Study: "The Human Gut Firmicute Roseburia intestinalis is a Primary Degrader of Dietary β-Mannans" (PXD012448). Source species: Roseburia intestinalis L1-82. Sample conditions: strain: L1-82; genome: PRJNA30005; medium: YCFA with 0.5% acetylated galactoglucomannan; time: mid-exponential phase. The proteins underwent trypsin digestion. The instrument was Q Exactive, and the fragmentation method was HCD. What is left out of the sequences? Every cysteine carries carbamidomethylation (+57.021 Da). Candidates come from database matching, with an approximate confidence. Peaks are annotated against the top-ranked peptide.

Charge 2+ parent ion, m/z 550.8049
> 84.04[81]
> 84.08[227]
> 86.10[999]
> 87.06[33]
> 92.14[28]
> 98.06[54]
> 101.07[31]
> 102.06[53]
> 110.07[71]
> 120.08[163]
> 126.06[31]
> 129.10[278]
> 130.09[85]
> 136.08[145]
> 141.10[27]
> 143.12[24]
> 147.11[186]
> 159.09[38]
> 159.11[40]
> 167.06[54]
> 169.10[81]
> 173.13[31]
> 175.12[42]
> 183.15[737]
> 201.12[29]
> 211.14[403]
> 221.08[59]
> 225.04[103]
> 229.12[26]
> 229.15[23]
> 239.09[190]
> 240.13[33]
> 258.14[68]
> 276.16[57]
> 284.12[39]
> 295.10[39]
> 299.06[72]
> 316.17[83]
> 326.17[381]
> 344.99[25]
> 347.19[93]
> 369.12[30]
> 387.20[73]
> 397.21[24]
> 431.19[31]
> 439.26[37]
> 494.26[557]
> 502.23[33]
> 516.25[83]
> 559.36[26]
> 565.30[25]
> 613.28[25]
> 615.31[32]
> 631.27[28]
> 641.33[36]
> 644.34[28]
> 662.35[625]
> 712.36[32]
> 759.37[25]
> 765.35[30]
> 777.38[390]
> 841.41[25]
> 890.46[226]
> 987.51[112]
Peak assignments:
ion	m/z
y1 +K	147.11
y2 +E	276.16
y3 +A	347.19
y4 +F	494.26
y5 +A	565.30
y6 +P	662.35
y7 +D	777.38
y8 +L	890.46
y9 +P	987.51
b2 +IP	211.14
b4 +LD	439.26
y1-H2O	129.10
y1-NH3	130.09
y2-H2O	258.14
y6-H2O	644.34
y7-H2O	759.37
a2	183.15
int. PA-CO	141.10
int. PA	169.10
int. LD-CO	201.12
int. LD	229.12
int. DPA	284.12
int. PAF	316.17
int. PLD	326.17
int. PAFA	387.20
int. LDPA	397.21
int. DPAF	431.19
int. PAFAE	516.25
int. PLDPAF	641.33
imm(E-H2O)	84.04
imm(K-NH3)	84.08
imm(L/I)	86.10
imm(E)	102.06
imm(F)	120.08
Sequence: IPLDPAFAEK, probability 99%
Elemental formula: C52H81N11O15
Monoisotopic mass: 1099.5914 Da
Bonds covered: 9 of 9
Protein match: Iron-sulfur cluster carrier protein (apbC, A0AAQ2Z8T2)
Location: 249-258
Taxon: Roseburia intestinalis
Precursor neutral mass: 1099.595 Da
Residues the ladder does not order: none